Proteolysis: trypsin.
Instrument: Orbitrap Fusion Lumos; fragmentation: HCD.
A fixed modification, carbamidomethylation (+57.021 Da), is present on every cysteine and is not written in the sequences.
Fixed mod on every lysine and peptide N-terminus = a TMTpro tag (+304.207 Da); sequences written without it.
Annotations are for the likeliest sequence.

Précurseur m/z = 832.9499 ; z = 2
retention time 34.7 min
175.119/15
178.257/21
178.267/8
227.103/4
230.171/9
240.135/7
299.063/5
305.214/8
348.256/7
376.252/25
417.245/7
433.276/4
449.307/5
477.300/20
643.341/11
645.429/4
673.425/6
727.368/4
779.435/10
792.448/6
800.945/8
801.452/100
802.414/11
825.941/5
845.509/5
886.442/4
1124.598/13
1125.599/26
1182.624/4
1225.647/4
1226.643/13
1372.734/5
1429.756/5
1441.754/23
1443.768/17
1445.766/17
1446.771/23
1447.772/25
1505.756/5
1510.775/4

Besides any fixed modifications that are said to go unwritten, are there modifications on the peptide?
Yes; oxidation on M6.

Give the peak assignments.
175.119 y1+, 417.245 y3+, 643.341 y5+, 376.252 b1+, 477.300 b2+, 673.425 b4+, 727.368 y6-NH3+, 1124.598 y10-CH4SO+, 1225.647 y11-CH4SO+, 348.256 a1+, 449.307 a2+, 645.429 a4+, 800.945 parent-CH4SO++, 305.214 whole tag

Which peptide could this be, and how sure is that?
ATPVTM(ox)TPEIER, near certain

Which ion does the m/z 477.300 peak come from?
At m/z 477.300 the ion is b2+, which denotes the first 2 residues (AT), charge 1+.

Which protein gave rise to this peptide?
Nebulette (Nebl, B7ZCI2), residues 664 to 675.

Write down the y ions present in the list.
y1, y3 and y5.

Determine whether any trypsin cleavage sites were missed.
No, none.